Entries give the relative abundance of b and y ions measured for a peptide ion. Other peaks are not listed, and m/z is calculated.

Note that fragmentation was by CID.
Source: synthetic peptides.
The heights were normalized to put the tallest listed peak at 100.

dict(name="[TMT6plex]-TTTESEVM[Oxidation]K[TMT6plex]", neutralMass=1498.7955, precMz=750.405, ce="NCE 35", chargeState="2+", m_z=[662.356, 878.430, 376.276, 622.380, 838.454, 331.218, 1068.544, 1169.592, 977.499, 533.313, 967.497, 1124.534, 432.266, 523.311, 585.300], intensity=[100, 76, 64, 64, 60, 48, 45, 43, 40, 21, 21, 19, 17, 5, 5], assignment=["b4", "b6", "y1", "y3", "y5", "b1", "y7", "y8", "b7", "b3", "y6", "b8", "b2", "y2", "y8(2+)"])

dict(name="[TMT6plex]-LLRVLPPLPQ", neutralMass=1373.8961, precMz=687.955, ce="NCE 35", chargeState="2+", m_z=[1131.781, 824.592, 551.319, 566.394, 244.129, 509.852, 614.921, 461.326, 921.645, 1032.656, 711.508, 343.254, 612.439, 357.213, 412.800, 454.266, 456.338, 919.572, 664.403, 1018.697], intensity=[100, 88, 77, 61, 41, 23, 19, 11, 6, 6, 5, 4, 4, 2, 2, 2, 2, 2, 1, 1], assignment=["b8", "b5", "y5", "b8(2+)", "y2", "b7(2+)", "b9(2+)", "b6(2+)", "b6", "y9", "b4", "b1", "b3", "y3", "b5(2+)", "y4", "b2", "y8", "y6", "b7"])

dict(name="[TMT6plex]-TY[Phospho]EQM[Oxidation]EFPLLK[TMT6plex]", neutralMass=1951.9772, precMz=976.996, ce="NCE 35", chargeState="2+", m_z=[699.497, 1254.495, 846.565, 376.276, 1107.427, 489.360, 1577.716, 831.349, 703.290, 1464.632, 1122.643, 574.248, 602.444, 1250.702, 1379.744, 331.218, 1622.774, 488.307, 1351.548], intensity=[100, 55, 46, 39, 25, 23, 23, 18, 14, 11, 7, 5, 5, 5, 4, 2, 2, 1, 1], assignment=["y4", "b7", "y5", "y1", "b6", "y2", "b10", "b4", "b3", "b9", "y7", "b2", "y3", "y8", "y9", "b1", "y10", "y6(2+)", "b8"])

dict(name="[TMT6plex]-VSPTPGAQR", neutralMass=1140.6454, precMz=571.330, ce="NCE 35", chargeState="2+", m_z=[813.421, 614.371, 726.389, 329.239, 416.271, 528.289, 967.541, 839.482, 768.445, 175.119, 513.323, 629.337, 431.236, 303.178, 711.424, 374.215, 407.214], intensity=[100, 58, 58, 47, 40, 28, 21, 19, 11, 10, 4, 4, 3, 2, 2, 1, 1], assignment=["y8", "b4", "y7", "b1", "b2", "y5", "b8", "b7", "b6", "y1", "b3", "y6", "y4", "y2", "b5", "y3", "y8(2+)"])